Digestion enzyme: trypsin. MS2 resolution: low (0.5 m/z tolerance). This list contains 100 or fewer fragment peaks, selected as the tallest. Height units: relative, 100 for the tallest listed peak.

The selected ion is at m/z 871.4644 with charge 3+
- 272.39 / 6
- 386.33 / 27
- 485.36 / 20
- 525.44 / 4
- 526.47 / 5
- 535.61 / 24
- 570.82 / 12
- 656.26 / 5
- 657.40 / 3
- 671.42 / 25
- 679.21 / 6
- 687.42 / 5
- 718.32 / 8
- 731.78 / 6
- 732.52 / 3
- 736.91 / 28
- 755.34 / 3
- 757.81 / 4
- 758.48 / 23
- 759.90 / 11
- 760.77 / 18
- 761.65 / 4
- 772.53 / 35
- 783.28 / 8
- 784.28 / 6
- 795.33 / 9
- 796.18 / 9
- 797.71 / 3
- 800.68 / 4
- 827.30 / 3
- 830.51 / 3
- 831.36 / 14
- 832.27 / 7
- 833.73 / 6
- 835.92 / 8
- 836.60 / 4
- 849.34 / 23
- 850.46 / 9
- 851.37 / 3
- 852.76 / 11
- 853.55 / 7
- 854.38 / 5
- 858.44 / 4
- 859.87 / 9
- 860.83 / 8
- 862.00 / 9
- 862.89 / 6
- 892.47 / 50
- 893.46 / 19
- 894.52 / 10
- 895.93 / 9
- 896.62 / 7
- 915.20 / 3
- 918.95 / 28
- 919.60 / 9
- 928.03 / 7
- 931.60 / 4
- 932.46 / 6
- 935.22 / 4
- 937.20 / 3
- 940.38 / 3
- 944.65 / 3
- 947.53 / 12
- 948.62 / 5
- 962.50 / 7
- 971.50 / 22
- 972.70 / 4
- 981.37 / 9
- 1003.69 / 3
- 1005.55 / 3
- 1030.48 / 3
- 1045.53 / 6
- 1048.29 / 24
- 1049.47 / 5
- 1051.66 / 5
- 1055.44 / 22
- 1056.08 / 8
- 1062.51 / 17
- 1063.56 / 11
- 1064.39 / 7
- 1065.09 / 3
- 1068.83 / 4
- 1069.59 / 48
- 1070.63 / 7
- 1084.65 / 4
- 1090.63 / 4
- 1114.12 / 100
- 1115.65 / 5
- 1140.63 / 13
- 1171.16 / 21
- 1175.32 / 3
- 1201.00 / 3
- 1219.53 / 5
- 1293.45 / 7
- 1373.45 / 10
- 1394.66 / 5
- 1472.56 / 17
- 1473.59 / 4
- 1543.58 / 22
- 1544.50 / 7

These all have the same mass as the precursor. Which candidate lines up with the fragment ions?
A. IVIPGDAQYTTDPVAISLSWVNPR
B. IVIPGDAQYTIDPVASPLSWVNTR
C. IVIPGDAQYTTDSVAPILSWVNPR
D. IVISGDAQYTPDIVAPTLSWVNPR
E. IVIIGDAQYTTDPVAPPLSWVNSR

Option D. Matches among the b and y ions: 6 for A, 3 for B, 6 for C, 21 for D and 3 for E.

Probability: 99%
Explained peaks: 272.39: y2, 386.33: y3, 485.36: y4, 535.61: y9++, 570.82: y10++, 656.26: b7, 671.42: y5, 687.42: b13++, 736.91: b14++, 758.48: y6, 772.53: b15++, 783.28: y14++, 833.73: y15++, 915.20: y16++, 918.95: b18-H2O++, 928.03: b18++, 947.53: b9, 948.62: b9 M+1, 971.50: b19++, 1051.66: y9-H2O, 1069.59: y9, 1070.63: y9 M+1, 1114.12: b21++, 1140.63: y10, 1171.16: b22++, 1472.56: b14, 1473.59: b14 M+1